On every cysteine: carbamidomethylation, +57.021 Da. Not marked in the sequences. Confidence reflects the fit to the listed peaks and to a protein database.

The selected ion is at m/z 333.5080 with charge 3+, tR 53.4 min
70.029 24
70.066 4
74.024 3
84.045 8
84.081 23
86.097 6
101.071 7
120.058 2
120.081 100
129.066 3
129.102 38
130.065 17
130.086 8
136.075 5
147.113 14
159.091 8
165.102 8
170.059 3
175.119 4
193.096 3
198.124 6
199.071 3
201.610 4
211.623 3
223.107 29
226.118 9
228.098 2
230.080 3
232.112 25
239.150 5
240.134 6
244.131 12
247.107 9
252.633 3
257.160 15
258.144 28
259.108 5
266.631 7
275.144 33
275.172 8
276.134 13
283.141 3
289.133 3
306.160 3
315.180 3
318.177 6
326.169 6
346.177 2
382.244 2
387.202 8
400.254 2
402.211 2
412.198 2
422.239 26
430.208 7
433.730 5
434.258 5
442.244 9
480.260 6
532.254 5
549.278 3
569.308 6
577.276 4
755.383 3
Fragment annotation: 147.113 (y1 +K); 275.172 (y2 +Q); 422.239 (y3 +F); 211.623 (y3 2+); 569.308 (y4 +F); 755.383 (y5 +W); 442.244 (y6 2+ +K); 244.131 (b2 +N[Deamidated]K); 430.208 (b3 +W); 577.276 (b4 +F); 129.102 (y1-H2O); 130.086 (y1-NH3); 257.160 (y2-H2O); 258.144 (y2-NH3); 433.730 (y6-NH3 2+); 226.118 (b2-H2O); 412.198 (b3-H2O); 402.211 (a3); 549.278 (a4); 276.134 (FQ internal); 315.180 (KW internal); 84.045 (immonium Q-NH3); 84.081 (immonium K-NH3); 101.071 (immonium Q); 120.081 (immonium F); 159.091 (immonium W)
Candidate peptides: {"N[Deamidated]KWFFQK": "very high"}
PTMs: deamidation on N1 | Chemical formula: C50H67N11O11 | Calculated monoisotopic mass: 997.5022 Da | Precursor mass error: +0.0 ppm | Matched intensity: 57% | Bond coverage: 6 of 6 | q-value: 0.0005 | Protein match: Large ribosomal subunit protein eL27 (RPL27, P61353) | Protein positions: 127-133 | Organism: Homo sapiens | Observed mass: 997.502 Da | Order taken from the database: none

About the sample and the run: Taxon: Homo sapiens. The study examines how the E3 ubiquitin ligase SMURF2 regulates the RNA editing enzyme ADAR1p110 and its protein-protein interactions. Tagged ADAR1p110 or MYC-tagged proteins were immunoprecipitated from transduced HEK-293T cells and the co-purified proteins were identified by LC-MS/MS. Experimental condition: strain: HEK-293T; material: cells. Digestion: trypsin. Tandem mass spectra were obtained on Q Exactive by means of HCD fragmentation.